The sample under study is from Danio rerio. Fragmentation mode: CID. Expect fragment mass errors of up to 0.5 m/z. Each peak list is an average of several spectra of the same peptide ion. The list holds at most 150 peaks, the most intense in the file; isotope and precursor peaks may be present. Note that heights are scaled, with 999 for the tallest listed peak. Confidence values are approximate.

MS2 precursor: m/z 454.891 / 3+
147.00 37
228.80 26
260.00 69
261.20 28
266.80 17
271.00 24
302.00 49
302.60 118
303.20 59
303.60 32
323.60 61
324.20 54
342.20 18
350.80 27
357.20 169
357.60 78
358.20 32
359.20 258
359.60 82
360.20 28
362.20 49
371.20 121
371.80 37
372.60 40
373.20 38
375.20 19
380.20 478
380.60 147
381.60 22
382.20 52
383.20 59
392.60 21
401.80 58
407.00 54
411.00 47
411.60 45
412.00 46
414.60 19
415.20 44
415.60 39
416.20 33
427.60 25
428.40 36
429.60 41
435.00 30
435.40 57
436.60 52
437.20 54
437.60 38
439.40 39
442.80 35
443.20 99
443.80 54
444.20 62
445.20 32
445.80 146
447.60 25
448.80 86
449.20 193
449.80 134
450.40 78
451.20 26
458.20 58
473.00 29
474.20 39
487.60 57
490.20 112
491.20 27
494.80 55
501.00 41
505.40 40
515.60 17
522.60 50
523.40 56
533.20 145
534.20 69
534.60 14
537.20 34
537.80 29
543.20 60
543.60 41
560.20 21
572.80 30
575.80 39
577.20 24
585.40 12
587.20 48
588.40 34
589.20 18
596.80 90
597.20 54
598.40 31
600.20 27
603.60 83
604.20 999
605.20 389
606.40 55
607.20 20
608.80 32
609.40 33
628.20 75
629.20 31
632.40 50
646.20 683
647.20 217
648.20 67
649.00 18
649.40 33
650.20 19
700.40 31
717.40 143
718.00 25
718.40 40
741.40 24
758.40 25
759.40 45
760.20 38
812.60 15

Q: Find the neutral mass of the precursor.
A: From (m/z − 1.00728) × 3 we get 1361.651 Da.

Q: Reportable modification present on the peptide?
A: Yes, the peptide bears carbamidomethylation on C3.

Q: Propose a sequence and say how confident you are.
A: VAC(cam)SDLLNDDLK
Assignment confidence: 99%

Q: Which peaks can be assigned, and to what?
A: 302.60 is y5^2+, 357.20 is y3-H2O, 359.20 is y6^2+, 371.20 is b7-H2O^2+, 375.20 is y3, 380.20 is b7^2+, 449.20 is precursor-H2O^3+, 490.20 is y4, 491.20 is y4 isotope, 533.20 is b5, 534.20 is b5 isotope, 596.80 is y10^2+, 604.20 is y5, 605.20 is y5 isotope, 646.20 is b6, 647.20 is b6 isotope, 717.40 is y6, 759.40 is b7

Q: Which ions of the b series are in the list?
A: b5, b6 and b7.

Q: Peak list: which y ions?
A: y3, y4, y5, y6 and y10.

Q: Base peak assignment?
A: The peak at m/z 604.20 belongs to y5, i.e. the last 5 residues (NDDLK), charge 1+.

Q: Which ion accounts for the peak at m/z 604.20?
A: m/z: 604.20 | Ion: y5 | Description: the last 5 residues (NDDLK), charge 1+